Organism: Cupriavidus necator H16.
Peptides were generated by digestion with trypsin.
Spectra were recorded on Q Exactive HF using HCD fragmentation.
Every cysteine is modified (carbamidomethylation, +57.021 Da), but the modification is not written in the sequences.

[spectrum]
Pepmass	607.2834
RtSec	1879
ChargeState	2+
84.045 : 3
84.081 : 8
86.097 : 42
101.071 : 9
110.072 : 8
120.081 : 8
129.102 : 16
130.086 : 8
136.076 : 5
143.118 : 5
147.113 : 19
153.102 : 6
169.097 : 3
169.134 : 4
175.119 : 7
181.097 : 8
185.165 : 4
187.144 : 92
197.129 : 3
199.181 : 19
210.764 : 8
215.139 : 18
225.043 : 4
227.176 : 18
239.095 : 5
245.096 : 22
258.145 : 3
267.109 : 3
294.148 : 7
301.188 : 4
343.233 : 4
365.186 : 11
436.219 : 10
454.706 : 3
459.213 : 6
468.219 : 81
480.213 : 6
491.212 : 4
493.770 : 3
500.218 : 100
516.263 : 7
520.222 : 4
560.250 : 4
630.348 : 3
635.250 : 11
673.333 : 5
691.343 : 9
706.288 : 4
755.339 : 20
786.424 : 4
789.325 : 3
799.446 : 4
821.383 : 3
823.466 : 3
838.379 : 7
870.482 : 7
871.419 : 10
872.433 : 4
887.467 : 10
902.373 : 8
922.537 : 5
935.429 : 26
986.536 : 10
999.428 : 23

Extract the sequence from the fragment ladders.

At charge 2+, a precursor m/z of 607.2834 gives a neutral mass of 1212.552 Da.

The y-ion series, read from the C-terminus, with a start of 19.018 (water plus a proton):
y1 147.113: +128.095 = K
y2 294.148: +147.035 = M(+15.99)
y3 365.186: +71.038 = A
y4 480.213: +115.027 = D
y6 755.339: +275.126 = a gap (could be F + Q, or K + M(+15.99), in either order)
y7 902.373: +147.034 = M(+15.99)
y8 999.428: +97.055 = P
Delta (MH+ - last y): 214.13 = a gap (could be L/I + T, in either order)

Combined: (214.13 Da)PM(ox)(275.126 Da)DAM(ox)K. These steps give only the mass of each gap.

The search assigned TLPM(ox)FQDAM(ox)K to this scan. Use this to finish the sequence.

214.13: TL, 214.132 by calculation
275.126: FQ, 275.127 by calculation
Calculated mass 1212.552 Da; observed 1212.552 Da.

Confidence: 0.99
Fragment matches: y1 147.113, y2 294.148, y3 365.186, y4 480.213, y6 755.339, y7 902.373, y8 999.428, y8++ 500.218, b2 215.139, y1-H2O 129.102, y1-NH3 130.086, y3-CH4SO 301.188, y6-CH4SO 691.343, y7-CH4SO 838.379, y8-CH4SO 935.429, y8-CH4SO++ 468.219, y8-H2O++ 491.212, b2-H2O 197.129, a2 187.144, int(PM(ox)) 245.096, int(PM(ox)FQ) 520.222, int(PM(ox)FQD) 635.250, int(PM(ox)FQDA) 706.288, immonium Q-NH3 84.045, immonium K-NH3 84.081, immonium L/I 86.097, immonium Q 101.071, immonium F 120.081